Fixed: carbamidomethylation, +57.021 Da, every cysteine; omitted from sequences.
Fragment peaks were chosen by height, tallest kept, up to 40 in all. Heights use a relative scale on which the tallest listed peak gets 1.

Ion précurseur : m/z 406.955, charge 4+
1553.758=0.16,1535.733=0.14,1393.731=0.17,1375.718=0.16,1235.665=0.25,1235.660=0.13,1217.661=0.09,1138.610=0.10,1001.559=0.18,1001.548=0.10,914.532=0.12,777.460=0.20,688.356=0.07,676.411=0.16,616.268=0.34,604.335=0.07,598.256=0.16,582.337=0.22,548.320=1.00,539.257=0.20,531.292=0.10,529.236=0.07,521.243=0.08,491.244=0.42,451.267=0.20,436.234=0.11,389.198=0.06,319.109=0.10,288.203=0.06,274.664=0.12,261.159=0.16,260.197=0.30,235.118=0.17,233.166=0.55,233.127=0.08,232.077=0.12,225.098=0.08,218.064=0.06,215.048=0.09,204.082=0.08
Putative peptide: ACGTPHSHTKPYIR (prob. 99%)
Elemental formula: C70H109N23O20S
Theoretical neutral mass: 1623.7940 Da
Bond coverage: 11 of 13
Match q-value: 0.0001
Order not fixed by the main ion series: G3-T4, I13-R14
Peak annotations: y2 +IR = 288.203, y3 +Y = 451.267, y4 +P = 548.320, y4^2 = 274.664, y5 +K = 676.411, y6 +T = 777.460, y7 +H = 914.532, y8 +S = 1001.548, y9 +H = 1138.610, y10 +P = 1235.665, y12 +GT = 1393.731, y13 +C = 1553.758, y13^4 = 389.198, b2 +AC = 232.077, b10^2 = 539.257, y4-NH3 = 531.292, y10-H2O = 1217.661, y12-H2O = 1375.718, y12-H2O^2 = 688.356, y13-H2O = 1535.733, a2 = 204.082, HS internal = 225.098, PH internal = 235.118, CGT internal = 319.109

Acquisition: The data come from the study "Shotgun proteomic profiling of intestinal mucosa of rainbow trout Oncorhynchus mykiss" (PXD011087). Sample origin: Oncorhynchus mykiss. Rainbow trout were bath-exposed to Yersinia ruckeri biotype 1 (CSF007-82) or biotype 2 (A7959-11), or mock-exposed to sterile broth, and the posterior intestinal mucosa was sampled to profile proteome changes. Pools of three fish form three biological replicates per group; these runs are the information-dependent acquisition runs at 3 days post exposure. Posterior intestinal mucosa scraped, pooled from 3 fish, lysed in urea/thiourea/CHAPS buffer, FASP digestion with trypsin/Lys-C, iRT peptides spiked; microflow C18 LC on TripleTOF 5600+, information-dependent acquisition (Top-40) for library, SWATH for quantification. Recorded for this sample: material: posterior intestinal mucosa; treatment: mock exposure (sterile tryptic soya broth); time: 3 days post exposure; extract: FASP tryptic digest. Proteolysis was carried out with trypsin. Which instrument? TripleTOF 5600.